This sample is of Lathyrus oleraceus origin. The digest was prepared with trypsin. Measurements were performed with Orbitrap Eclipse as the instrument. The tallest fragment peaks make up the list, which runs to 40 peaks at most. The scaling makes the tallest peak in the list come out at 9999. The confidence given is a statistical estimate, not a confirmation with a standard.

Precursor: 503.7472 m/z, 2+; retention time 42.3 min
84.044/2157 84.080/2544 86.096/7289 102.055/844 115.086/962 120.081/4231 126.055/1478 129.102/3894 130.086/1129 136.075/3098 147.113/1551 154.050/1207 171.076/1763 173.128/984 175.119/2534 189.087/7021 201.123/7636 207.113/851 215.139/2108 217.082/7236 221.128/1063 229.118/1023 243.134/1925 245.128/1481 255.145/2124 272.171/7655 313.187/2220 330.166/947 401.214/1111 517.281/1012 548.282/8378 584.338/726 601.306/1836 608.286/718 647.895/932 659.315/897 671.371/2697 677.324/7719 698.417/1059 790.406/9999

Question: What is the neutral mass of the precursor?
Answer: In daltons, 1005.480, from (m/z − 1.00728) × 2.

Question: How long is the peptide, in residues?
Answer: The peptide is 8 residues long.

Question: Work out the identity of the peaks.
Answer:
84.044 Imm-E-H2O
86.096 Imm-L/I
102.055 Imm-E
120.081 Imm-F
175.119 y1
189.087 a2
215.139 internal-EL-CO
217.082 b2
243.134 internal-EL
255.145 y2-NH3
272.171 y2
330.166 b3
401.214 y3
548.282 y4
659.315 y5-H2O
677.324 y5
790.406 y6

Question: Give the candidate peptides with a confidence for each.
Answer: SELEFEPR (confidence 99%)

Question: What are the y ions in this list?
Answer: y1, y2, y3, y4, y5 and y6.

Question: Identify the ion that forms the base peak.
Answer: For m/z 790.406, the assignment is y6: the last 6 residues (LEFEPR), charge 1+.